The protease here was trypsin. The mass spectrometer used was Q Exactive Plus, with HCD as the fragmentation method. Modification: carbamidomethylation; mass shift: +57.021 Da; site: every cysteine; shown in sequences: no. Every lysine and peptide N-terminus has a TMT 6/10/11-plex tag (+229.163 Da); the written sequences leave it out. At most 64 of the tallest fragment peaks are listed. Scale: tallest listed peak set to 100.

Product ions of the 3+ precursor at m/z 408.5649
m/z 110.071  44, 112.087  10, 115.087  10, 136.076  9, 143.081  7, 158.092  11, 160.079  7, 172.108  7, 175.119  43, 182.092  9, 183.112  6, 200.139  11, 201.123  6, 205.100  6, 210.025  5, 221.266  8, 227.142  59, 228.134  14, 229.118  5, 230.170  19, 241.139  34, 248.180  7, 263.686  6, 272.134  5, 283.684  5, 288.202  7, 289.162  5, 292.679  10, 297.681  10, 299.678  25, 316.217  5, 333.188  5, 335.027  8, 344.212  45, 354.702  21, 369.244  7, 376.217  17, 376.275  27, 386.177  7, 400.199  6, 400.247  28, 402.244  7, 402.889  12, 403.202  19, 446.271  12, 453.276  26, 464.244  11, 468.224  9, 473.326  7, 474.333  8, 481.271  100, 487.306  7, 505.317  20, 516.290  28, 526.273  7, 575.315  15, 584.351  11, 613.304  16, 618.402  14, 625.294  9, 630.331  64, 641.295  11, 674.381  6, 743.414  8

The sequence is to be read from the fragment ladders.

The precursor at m/z 408.5649 with charge 3+ has a neutral mass of 1222.673 Da.

y fragments, read from the C-terminus, starting with one water and one proton (19.018):
y1 175.119: +156.101 = R
y2 289.162: +114.043 = N
y3 403.202: +114.040 = N
y4 516.290: +113.088 = L/I
y5 630.331: +114.041 = N
y6 743.414: +113.083 = L/I
Remainder from the last y ion to MH+: 480.27 = perhaps H + N, after taking off the terminal +229.16 (order unknown)

In the b series, reading runs from the N-terminus and begins at a proton (1.007):
b1 344.212: +343.205 = N with the terminal +229.16
b2 481.271: +137.059 = H

Sequence matched: NHLNLNNR (theoretical mass 1222.673 Da). Telling L from I takes more than these masses.

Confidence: 0.99
Assignments: 481.271 (b2), 630.331 (y5), 344.212 (b1), 110.071 (Imm-H), 175.119 (y1), 241.139 (b2^2+), 516.290 (y4), 453.276 (a2), 354.702 (b4^2+), 403.202 (y3), 230.170 (whole tag), 613.304 (y5-NH3), 228.134 (LN internal), 402.889 (prec-NH3^3+), 200.139 (LN-CO internal), 158.092 (y1-NH3), 464.244 (b2-NH3), 297.681 (b3^2+), 112.087 (Imm-R-NH3), 743.414 (y6), 386.177 (y3-NH3), 402.244 (b5-H2O^2+), 289.162 (y2), 272.134 (y2-NH3), 316.217 (a1)